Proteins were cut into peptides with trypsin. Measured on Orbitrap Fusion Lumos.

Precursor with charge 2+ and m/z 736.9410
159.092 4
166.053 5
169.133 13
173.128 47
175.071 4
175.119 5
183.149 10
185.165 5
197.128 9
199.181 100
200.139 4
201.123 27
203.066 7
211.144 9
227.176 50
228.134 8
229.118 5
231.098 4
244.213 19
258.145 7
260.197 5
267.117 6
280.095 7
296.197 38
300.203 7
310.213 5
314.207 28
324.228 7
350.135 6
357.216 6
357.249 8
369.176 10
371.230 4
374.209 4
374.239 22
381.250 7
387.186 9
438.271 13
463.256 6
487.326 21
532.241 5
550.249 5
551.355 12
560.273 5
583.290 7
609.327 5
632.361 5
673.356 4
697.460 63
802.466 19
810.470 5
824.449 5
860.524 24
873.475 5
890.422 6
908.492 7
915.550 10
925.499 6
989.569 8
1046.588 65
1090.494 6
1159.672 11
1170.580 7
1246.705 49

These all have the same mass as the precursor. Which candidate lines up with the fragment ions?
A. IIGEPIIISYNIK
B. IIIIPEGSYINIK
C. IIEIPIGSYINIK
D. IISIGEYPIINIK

The answer is D.

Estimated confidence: firm
Annotated peaks:
| m/z | ion |
|---|---|
| 260.20 | y2 |
| 374.24 | y3 |
| 487.33 | y4 |
| 697.46 | y6 |
| 860.52 | y7 |
| 989.57 | y8 |
| 1046.59 | y9 |
| 1159.67 | y10 |
| 1246.71 | y11 |
| 227.18 | b2 |
| 314.21 | b3 |
| 873.48 | b8 |
| 357.22 | y3-17 |
| 296.20 | b3-18 |
| 199.18 | a2 |
| 173.13 | internal-IS-28 |
| 183.15 | internal-PI-28 |
| 200.14 | internal-IN-28 |
| 201.12 | internal-IS |
| 211.14 | internal-PI |
| 228.13 | internal-IN |
| 258.15 | internal-SIG |
| 324.23 | internal-PII |
| 350.14 | internal-GEY |
| 371.23 | internal-ISIG |
| 374.21 | internal-YPI |
| 387.19 | internal-SIGE |
| 438.27 | internal-PIIN |
| 551.36 | internal-PIINI |